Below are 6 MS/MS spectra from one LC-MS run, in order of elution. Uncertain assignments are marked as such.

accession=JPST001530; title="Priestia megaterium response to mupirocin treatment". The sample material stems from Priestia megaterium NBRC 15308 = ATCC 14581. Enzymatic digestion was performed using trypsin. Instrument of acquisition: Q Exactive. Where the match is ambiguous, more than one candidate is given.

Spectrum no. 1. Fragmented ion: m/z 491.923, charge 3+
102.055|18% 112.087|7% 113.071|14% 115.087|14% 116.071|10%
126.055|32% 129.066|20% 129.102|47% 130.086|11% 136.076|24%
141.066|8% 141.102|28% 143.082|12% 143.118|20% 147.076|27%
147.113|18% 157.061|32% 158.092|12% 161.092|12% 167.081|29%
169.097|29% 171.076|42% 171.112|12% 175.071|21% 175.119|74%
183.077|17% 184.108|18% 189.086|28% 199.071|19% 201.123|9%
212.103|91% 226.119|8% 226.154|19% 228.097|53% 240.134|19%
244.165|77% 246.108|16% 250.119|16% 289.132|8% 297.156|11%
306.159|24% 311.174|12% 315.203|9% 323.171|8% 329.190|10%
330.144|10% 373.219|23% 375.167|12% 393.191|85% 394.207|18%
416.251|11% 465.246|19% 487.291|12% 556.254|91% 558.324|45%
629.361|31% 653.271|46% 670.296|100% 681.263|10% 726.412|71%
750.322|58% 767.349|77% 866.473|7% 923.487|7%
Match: SSAVTSGGTPAAATAPK
Reliability: confident, 99%
Formula: C61H104N18O24 | Intensity explained: 30% | Bond coverage: 10 of 16 | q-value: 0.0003 | Neutral mass: 1472.747 Da
Annotated peaks:
102.055|18% [?] 112.087|7% [?] 113.071|14% [?] 115.087|14% [?] 116.071|10% [?]
126.055|32% [?] 129.066|20% [?] 129.102|47% [y1-H2O] 130.086|11% [y1-NH3] 136.076|24% [?]
141.066|8% [?] 141.102|28% [?] 143.082|12% [?] 143.118|20% [?] 147.076|27% [a2]
147.113|18% [y1] 157.061|32% [b2-H2O] 158.092|12% [?] 161.092|12% [?] 167.081|29% [?]
169.097|29% [?] 171.076|42% [?] 171.112|12% [?] 175.071|21% [b2] 175.119|74% [?]
183.077|17% [?] 184.108|18% [?] 189.086|28% [?] 199.071|19% [?] 201.123|9% [?]
212.103|91% [?] 226.119|8% [?] 226.154|19% [y2-H2O] 228.097|53% [b3-H2O] 240.134|19% [PAA internal]
244.165|77% [y2] 246.108|16% [b3] 250.119|16% [?] 289.132|8% [?] 297.156|11% [?]
306.159|24% [?] 311.174|12% [?] 315.203|9% [y3] 323.171|8% [?] 329.190|10% [?]
330.144|10% [?] 373.219|23% [?] 375.167|12% [?] 393.191|85% [?] 394.207|18% [?]
416.251|11% [y4] 465.246|19% [?] 487.291|12% [y5] 556.254|91% [?] 558.324|45% [y6]
629.361|31% [y7] 653.271|46% [?] 670.296|100% [?] 681.263|10% [?] 726.412|71% [y8]
750.322|58% [?] 767.349|77% [?] 866.473|7% [y10-H2O] 923.487|7% [y11-H2O]
Likely co-fragmented peptide: ESPNYSMR (2+, m/z 492.22): 175.119 (y1), 306.159 (y2), 393.191 (y3), 556.254 (y4), 670.296 (y5), 767.349 (y6)

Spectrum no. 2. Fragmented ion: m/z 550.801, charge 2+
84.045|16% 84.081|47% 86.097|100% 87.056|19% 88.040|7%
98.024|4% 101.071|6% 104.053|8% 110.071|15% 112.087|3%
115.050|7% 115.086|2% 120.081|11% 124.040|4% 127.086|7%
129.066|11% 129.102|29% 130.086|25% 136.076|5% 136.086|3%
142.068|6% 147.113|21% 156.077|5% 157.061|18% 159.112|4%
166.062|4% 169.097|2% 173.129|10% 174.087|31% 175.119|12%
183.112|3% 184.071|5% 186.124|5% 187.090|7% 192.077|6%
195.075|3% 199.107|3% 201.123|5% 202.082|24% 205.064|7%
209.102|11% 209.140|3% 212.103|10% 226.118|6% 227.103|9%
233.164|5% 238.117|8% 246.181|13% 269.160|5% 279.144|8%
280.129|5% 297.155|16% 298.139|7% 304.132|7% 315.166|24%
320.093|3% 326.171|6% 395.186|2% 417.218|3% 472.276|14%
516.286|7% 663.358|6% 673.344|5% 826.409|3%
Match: NSILSNPEVK
Reliability: confident, 99%
Formula: C47H81N13O17 | Intensity explained: 64% | Bond coverage: 6 of 9 | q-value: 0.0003 | Neutral mass: 1099.587 Da
Annotated peaks:
84.045|16% [Imm-E-H2O] 84.081|47% [Imm-K-NH3] 86.097|100% [Imm-L/I] 87.056|19% [a1] 88.040|7% [?]
98.024|4% [?] 101.071|6% [?] 104.053|8% [?] 110.071|15% [?] 112.087|3% [?]
115.050|7% [?] 115.086|2% [?] 120.081|11% [?] 124.040|4% [?] 127.086|7% [?]
129.066|11% [?] 129.102|29% [y1-H2O] 130.086|25% [y1-NH3] 136.076|5% [?] 136.086|3% [?]
142.068|6% [?] 147.113|21% [y1] 156.077|5% [?] 157.061|18% [?] 159.112|4% [?]
166.062|4% [?] 169.097|2% [?] 173.129|10% [SI-CO internal] 174.087|31% [a2] 175.119|12% [?]
183.112|3% [SI-H2O internal] 184.071|5% [b2-H2O] 186.124|5% [?] 187.090|7% [?] 192.077|6% [?]
195.075|3% [?] 199.107|3% [PE-CO internal] 201.123|5% [SI internal] 202.082|24% [b2] 205.064|7% [?]
209.102|11% [?] 209.140|3% [?] 212.103|10% [NP internal] 226.118|6% [?] 227.103|9% [PE internal]
233.164|5% [?] 238.117|8% [?] 246.181|13% [y2] 269.160|5% [?] 279.144|8% [?]
280.129|5% [?] 297.155|16% [b3-H2O] 298.139|7% [b3-NH3] 304.132|7% [?] 315.166|24% [b3]
320.093|3% [?] 326.171|6% [PEV internal] 395.186|2% [?] 417.218|3% [?] 472.276|14% [y4]
516.286|7% [?] 663.358|6% [?] 673.344|5% [y6] 826.409|3% [?]

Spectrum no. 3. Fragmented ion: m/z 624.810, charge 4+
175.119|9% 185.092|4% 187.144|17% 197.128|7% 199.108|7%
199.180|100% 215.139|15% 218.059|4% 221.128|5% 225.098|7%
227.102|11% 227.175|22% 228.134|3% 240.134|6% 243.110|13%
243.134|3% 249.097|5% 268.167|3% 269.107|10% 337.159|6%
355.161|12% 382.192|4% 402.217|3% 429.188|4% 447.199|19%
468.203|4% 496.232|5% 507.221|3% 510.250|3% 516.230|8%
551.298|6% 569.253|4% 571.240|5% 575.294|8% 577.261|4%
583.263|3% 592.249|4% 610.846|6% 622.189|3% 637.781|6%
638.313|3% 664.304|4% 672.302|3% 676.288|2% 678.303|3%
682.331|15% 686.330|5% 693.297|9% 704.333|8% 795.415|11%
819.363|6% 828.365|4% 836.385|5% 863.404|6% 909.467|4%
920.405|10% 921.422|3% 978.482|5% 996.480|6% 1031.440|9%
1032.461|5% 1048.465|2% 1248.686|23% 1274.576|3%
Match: LILTAQHMINSPEQTDEKGFSH
Reliability: fairly confident, 90%
Formula: C108H170N30O36S | Intensity explained: 65% | Bond coverage: 9 of 21 | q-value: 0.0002 | Neutral mass: 2495.211 Da
Annotated peaks:
175.119|9% [?] 185.092|4% [SP internal] 187.144|17% [LT-CO internal] 197.128|7% [LT-H2O internal] 199.108|7% [PE-CO internal]
199.180|100% [a2] 215.139|15% [LT internal] 218.059|4% [?] 221.128|5% [?] 225.098|7% [y2-H2O]
227.102|11% [PE internal] 227.175|22% [b2] 228.134|3% [IN internal] 240.134|6% [?] 243.110|13% [y2]
243.134|3% [?] 249.097|5% [?] 268.167|3% [?] 269.107|10% [HM internal] 337.159|6% [AQH internal]
355.161|12% [PEQ internal] 382.192|4% [HMI internal] 402.217|3% [?] 429.188|4% [y4-H2O] 447.199|19% [y4]
468.203|4% [AQHM internal] 496.232|5% [HMIN internal] 507.221|3% [?] 510.250|3% [QHMI internal] 516.230|8% [y9-NH3 2+]
551.298|6% [?] 569.253|4% [?] 571.240|5% [?] 575.294|8% [y5] 577.261|4% [?]
583.263|3% [?] 592.249|4% [?] 610.846|6% [?] 622.189|3% [?] 637.781|6% [y11 2+]
638.313|3% [?] 664.304|4% [?] 672.302|3% [y12-H2O 2+] 676.288|2% [?] 678.303|3% [?]
682.331|15% [?] 686.330|5% [y6-H2O] 693.297|9% [?] 704.333|8% [y6] 795.415|11% [?]
819.363|6% [y7] 828.365|4% [?] 836.385|5% [?] 863.404|6% [?] 909.467|4% [?]
920.405|10% [y8] 921.422|3% [?] 978.482|5% [?] 996.480|6% [?] 1031.440|9% [y9-NH3]
1032.461|5% [?] 1048.465|2% [y9] 1248.686|23% [?] 1274.576|3% [y11]

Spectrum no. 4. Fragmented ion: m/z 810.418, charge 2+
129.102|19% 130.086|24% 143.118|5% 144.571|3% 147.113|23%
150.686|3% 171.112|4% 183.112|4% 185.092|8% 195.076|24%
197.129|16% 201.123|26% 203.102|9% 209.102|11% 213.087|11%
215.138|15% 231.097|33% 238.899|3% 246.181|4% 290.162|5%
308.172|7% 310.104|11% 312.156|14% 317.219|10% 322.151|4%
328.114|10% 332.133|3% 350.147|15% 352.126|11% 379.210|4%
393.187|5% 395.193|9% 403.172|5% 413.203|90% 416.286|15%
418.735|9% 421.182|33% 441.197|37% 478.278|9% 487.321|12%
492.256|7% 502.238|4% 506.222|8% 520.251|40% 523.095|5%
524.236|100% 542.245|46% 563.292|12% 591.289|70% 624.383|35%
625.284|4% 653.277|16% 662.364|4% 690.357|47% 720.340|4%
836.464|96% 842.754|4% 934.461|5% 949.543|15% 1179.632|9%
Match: [-17.0265]-QTDITEIPDHAVAVK
Reliability: confident, 99%
Formula: C71H114N18O25 | Intensity explained: 81% | Bond coverage: 12 of 14 | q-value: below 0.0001 | Neutral mass: 1618.821 Da
Annotated peaks:
129.102|19% [y1-H2O] 130.086|24% [y1-NH3] 143.118|5% [AV-CO internal] 144.571|3% [?] 147.113|23% [y1]
150.686|3% [?] 171.112|4% [AV internal] 183.112|4% [?] 185.092|8% [a2] 195.076|24% [b2-H2O]
197.129|16% [IT-H2O internal] 201.123|26% [?] 203.102|9% [TE-CO internal] 209.102|11% [HA internal] 213.087|11% [b2]
215.138|15% [IT internal] 231.097|33% [TE internal] 238.899|3% [?] 246.181|4% [y2] 290.162|5% [?]
308.172|7% [HAV internal] 310.104|11% [b3-H2O] 312.156|14% [?] 317.219|10% [y3] 322.151|4% [?]
328.114|10% [b3] 332.133|3% [?] 350.147|15% [PDH internal] 352.126|11% [?] 379.210|4% [HAVA internal]
393.187|5% [?] 395.193|9% [?] 403.172|5% [?] 413.203|90% [a4] 416.286|15% [y4]
418.735|9% [y8 2+] 421.182|33% [PDHA internal] 441.197|37% [b4] 478.278|9% [?] 487.321|12% [y5]
492.256|7% [?] 502.238|4% [?] 506.222|8% [?] 520.251|40% [PDHAV internal] 523.095|5% [?]
524.236|100% [b5-H2O] 542.245|46% [b5] 563.292|12% [?] 591.289|70% [PDHAVA internal] 624.383|35% [y6]
625.284|4% [?] 653.277|16% [b6-H2O] 662.364|4% [?] 690.357|47% [?] 720.340|4% [?]
836.464|96% [y8] 842.754|4% [?] 934.461|5% [?] 949.543|15% [y9] 1179.632|9% [y11]

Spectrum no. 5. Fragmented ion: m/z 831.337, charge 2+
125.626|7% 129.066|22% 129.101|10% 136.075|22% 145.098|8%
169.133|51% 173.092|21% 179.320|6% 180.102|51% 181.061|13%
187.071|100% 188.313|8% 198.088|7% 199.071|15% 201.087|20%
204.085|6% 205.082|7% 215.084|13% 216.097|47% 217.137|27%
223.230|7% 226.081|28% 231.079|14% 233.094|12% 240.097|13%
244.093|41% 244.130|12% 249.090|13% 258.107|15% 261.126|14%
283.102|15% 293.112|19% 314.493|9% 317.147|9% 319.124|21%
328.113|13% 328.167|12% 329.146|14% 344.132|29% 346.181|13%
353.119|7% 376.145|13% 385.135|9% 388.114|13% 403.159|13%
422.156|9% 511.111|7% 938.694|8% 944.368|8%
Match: LMTAEQYEEM[+15.9949]TNEG
Reliability: tentative, 50%
Other possibilities: LM[+15.9949]TAEQYEEMTNEG (doubtful, 10%)
Neutral mass: 1660.659 Da
Annotated peaks, taking the likeliest candidate:
125.626|7% [?] 129.066|22% [?] 129.101|10% [?] 136.075|22% [Imm-Y] 145.098|8% [?]
169.133|51% [?] 173.092|21% [?] 179.320|6% [?] 180.102|51% [?] 181.061|13% [?]
187.071|100% [y2-H2O] 188.313|8% [?] 198.088|7% [?] 199.071|15% [?] 201.087|20% [?]
204.085|6% [?] 205.082|7% [y2] 215.084|13% [?] 216.097|47% [?] 217.137|27% [a2]
223.230|7% [?] 226.081|28% [?] 231.079|14% [?] 233.094|12% [?] 240.097|13% [?]
244.093|41% [?] 244.130|12% [?] 249.090|13% [?] 258.107|15% [?] 261.126|14% [?]
283.102|15% [?] 293.112|19% [?] 314.493|9% [?] 317.147|9% [?] 319.124|21% [y3]
328.113|13% [?] 328.167|12% [b3-H2O] 329.146|14% [AEQ internal] 344.132|29% [?] 346.181|13% [b3]
353.119|7% [?] 376.145|13% [?] 385.135|9% [?] 388.114|13% [?] 403.159|13% [?]
422.156|9% [YEE internal] 511.111|7% [?] 938.694|8% [?] 944.368|8% [?]

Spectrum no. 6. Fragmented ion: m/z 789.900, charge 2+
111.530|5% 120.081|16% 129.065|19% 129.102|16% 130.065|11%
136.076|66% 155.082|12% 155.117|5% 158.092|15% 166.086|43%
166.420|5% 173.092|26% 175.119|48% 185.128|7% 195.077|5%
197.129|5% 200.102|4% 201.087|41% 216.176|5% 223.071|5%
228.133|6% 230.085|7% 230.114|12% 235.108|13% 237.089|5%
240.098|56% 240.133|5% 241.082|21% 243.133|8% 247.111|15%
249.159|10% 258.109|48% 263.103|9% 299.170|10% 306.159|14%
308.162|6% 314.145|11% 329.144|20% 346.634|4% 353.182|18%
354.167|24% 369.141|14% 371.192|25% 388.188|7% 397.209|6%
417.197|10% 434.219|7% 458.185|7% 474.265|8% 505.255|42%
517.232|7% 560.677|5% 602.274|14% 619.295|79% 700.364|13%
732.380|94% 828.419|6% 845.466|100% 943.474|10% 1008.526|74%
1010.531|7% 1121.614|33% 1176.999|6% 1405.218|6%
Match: AEQELYLLNAQMR
Reliability: confident, 99%
Formula: C68H111N19O22S | Intensity explained: 71% | Bond coverage: 11 of 12 | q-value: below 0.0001 | Neutral mass: 1577.785 Da
Annotated peaks:
111.530|5% [?] 120.081|16% [?] 129.065|19% [?] 129.102|16% [?] 130.065|11% [?]
136.076|66% [Imm-Y] 155.082|12% [?] 155.117|5% [?] 158.092|15% [y1-NH3] 166.086|43% [?]
166.420|5% [?] 173.092|26% [a2] 175.119|48% [y1] 185.128|7% [?] 195.077|5% [?]
197.129|5% [?] 200.102|4% [AQ internal] 201.087|41% [b2] 216.176|5% [?] 223.071|5% [?]
228.133|6% [LN internal] 230.085|7% [?] 230.114|12% [EQ-CO internal] 235.108|13% [?] 237.089|5% [?]
240.098|56% [EQ-H2O internal] 240.133|5% [?] 241.082|21% [?] 243.133|8% [EL internal] 247.111|15% [?]
249.159|10% [?] 258.109|48% [EQ internal] 263.103|9% [?] 299.170|10% [LNA internal] 306.159|14% [y2]
308.162|6% [?] 314.145|11% [NAQ internal] 329.144|20% [b3] 346.634|4% [?] 353.182|18% [QEL-H2O internal]
354.167|24% [?] 369.141|14% [?] 371.192|25% [QEL internal] 388.188|7% [?] 397.209|6% [?]
417.197|10% [y3-NH3] 434.219|7% [y3] 458.185|7% [b4] 474.265|8% [?] 505.255|42% [y4]
517.232|7% [?] 560.677|5% [?] 602.274|14% [y5-NH3] 619.295|79% [y5] 700.364|13% [?]
732.380|94% [y6] 828.419|6% [?] 845.466|100% [y7] 943.474|10% [b8-NH3] 1008.526|74% [y8]
1010.531|7% [?] 1121.614|33% [y9] 1176.999|6% [?] 1405.218|6% [?]